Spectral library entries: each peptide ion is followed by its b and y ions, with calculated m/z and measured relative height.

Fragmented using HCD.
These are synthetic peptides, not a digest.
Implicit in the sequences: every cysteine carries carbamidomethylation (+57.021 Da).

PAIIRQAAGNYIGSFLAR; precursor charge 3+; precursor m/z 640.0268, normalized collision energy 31
(169.097,14%) [b2] | (175.119,8%) [y1]
(246.156,2%) [y2] | (282.181,6%) [b3]
(359.240,2%) [y3] | (375.735,5%) [b7 2+]
(411.253,3%) [b8 2+] | (439.764,1%) [b9 2+]
(496.785,30%) [b10 2+] | (506.309,5%) [y4]
(578.317,25%) [b11 2+] | (593.341,9%) [y5]
(634.859,2%) [b12 2+] | (650.362,100%) [y6]
(750.462,3%) [b7] | (762.408,7%) [y14 2+]
(763.446,32%) [y7] | (818.950,8%) [y15 2+]
(821.499,3%) [b8] | (875.492,23%) [y16 2+]
(878.521,6%) [b9] | (911.010,15%) [y17 2+]
(926.509,6%) [y8] | (992.564,23%) [b10]
(1097.574,4%) [y10] | (1155.627,11%) [b11]

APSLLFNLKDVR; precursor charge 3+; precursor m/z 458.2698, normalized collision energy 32
(169.097,25%) [b2] | (175.119,16%) [y1]
(256.129,6%) [b3] | (259.158,3%) [y4 2+]
(274.187,73%) [y2] | (315.700,4%) [y5 2+]
(369.213,1%) [b4] | (372.722,17%) [y6 2+]
(389.214,32%) [y3] | (446.256,58%) [y7 2+]
(482.297,1%) [b5] | (502.798,68%) [y8 2+]
(517.309,44%) [y4] | (559.340,37%) [y9 2+]
(602.856,100%) [y10 2+] | (629.366,1%) [b6]
(630.393,25%) [y5] | (651.382,9%) [y11 2+]
(744.436,47%) [y6] | (891.505,53%) [y7]
(1004.589,24%) [y8] | (1117.673,1%) [y9]
(1204.705,2%) [y10]

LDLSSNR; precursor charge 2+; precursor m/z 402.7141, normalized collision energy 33
(175.119,17%) [y1] | (229.118,35%) [b2]
(289.162,5%) [y2] | (376.194,23%) [y3]
(463.226,75%) [y4] | (576.310,100%) [y5]
(691.337,79%) [y6]

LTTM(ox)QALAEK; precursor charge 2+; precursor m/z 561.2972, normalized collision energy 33
(147.113,59%) [y1] | (215.139,65%) [b2]
(276.155,31%) [y2] | (316.187,2%) [b3]
(330.190,1%) [y6 2+] | (347.193,68%) [y3]
(403.707,28%) [y7 2+] | (454.231,74%) [y8 2+]
(460.277,37%) [y4] | (463.222,3%) [b4]
(504.755,19%) [y9 2+] | (531.314,48%) [y5]
(591.281,3%) [b5] | (659.372,82%) [y6]
(662.318,8%) [b6] | (775.402,3%) [b7]
(806.408,62%) [y7] | (907.455,100%) [y8]
(975.482,5%) [b9] | (1008.503,38%) [y9]

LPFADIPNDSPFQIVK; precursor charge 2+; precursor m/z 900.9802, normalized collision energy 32
(147.113,26%) [y1] | (211.144,27%) [b2]
(246.181,8%) [y2] | (358.213,16%) [b3]
(544.277,55%) [b5] | (572.803,10%) [y10 2+]
(657.361,19%) [b6] | (731.445,12%) [y6]
(818.477,22%) [y7] | (1144.600,100%) [y10]
(1257.684,19%) [y11] | (1372.711,12%) [y12]
(1443.748,15%) [y13] | (1590.816,11%) [y14]

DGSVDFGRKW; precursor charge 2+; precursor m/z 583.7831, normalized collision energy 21
(173.056,2%) [b2] | (205.097,10%) [y1]
(260.088,14%) [b3] | (333.192,3%) [y2]
(359.156,5%) [b4] | (404.709,3%) [y6 2+]
(454.243,9%) [y7 2+] | (474.183,19%) [b5]
(481.738,9%) [b9 2+] | (497.759,15%) [y8 2+]
(526.270,100%) [y9 2+] | (546.315,11%) [y4]
(621.251,3%) [b6] | (693.383,35%) [y5]
(808.410,32%) [y6] | (834.374,4%) [b8]
(907.478,6%) [y7] | (962.469,11%) [b9]

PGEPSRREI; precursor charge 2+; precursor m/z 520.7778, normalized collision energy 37
(155.081,54%) [b2] | (284.124,44%) [b3]
(379.219,100%) [y6 2+] | (390.709,20%) [b7 2+]
(417.246,17%) [y3] | (455.230,20%) [b8 2+]
(943.496,13%) [y8]

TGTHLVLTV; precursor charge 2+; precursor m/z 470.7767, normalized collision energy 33
(110.071,100%) [imm(H)] | (118.086,88%) [y1]
(219.134,85%) [y2] | (397.183,35%) [b4]
(510.267,58%) [b5] | (609.336,80%) [b6]
(722.420,50%) [b7]

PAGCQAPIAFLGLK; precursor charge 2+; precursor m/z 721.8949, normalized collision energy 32
(147.113,45%) [y1] | (169.097,56%) [b2]
(226.119,32%) [b3] | (260.197,51%) [y2]
(317.218,28%) [y3] | (386.149,32%) [b4]
(430.302,21%) [y4] | (514.208,20%) [b5]
(577.371,11%) [y5] | (585.245,39%) [b6]
(648.408,17%) [y6] | (673.368,16%) [y13 2+]
(795.382,16%) [b8] | (858.545,100%) [y8]
(866.419,19%) [b9] | (929.582,39%) [y9]
(1057.641,21%) [y10] | (1183.593,11%) [b12]
(1217.671,13%) [y11] | (1274.693,28%) [y12]
(1345.730,12%) [y13]